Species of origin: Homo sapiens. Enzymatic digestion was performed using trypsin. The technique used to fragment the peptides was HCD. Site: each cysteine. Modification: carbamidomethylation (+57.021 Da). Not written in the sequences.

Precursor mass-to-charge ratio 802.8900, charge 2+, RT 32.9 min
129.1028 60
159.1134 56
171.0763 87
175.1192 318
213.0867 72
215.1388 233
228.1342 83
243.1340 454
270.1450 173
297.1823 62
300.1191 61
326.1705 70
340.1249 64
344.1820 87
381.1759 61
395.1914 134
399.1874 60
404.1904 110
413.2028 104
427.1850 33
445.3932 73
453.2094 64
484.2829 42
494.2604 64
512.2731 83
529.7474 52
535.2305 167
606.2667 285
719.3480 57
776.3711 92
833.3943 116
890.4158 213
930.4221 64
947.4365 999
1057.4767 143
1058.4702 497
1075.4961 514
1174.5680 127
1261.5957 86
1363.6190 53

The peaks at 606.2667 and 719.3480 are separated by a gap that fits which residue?
Gap 113.0813: leucine or isoleucine (L/I), residue mass 113.0841.

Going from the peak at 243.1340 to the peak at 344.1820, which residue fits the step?
The two peaks differ by 101.0480; this matches threonine (T), residue mass 101.0477.

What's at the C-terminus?
The residue is arginine (R).

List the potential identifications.
LETSVQGGGGLAMNDR
Confidence in the match: 0.99

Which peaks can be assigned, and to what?
y1 175.1192
a2 215.1388
VQ internal 228.1342
b2 243.1340
b3-H2O 326.1705
b3 344.1820
y3 404.1904
b4-H2O 413.2028
b5-H2O 512.2731
y4 535.2305
y5 606.2667
y6 719.3480
y7 776.3711
y8 833.3943
y9 890.4158
y10 947.4365
y11-H2O 1057.4767
y11-NH3 1058.4702
y11 1075.4961
y12 1174.5680
y13 1261.5957

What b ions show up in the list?
b2 and b3.

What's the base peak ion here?
mz=947.4365; ion=y10; description=the last 10 residues (GGGGLAMNDR), charge 1+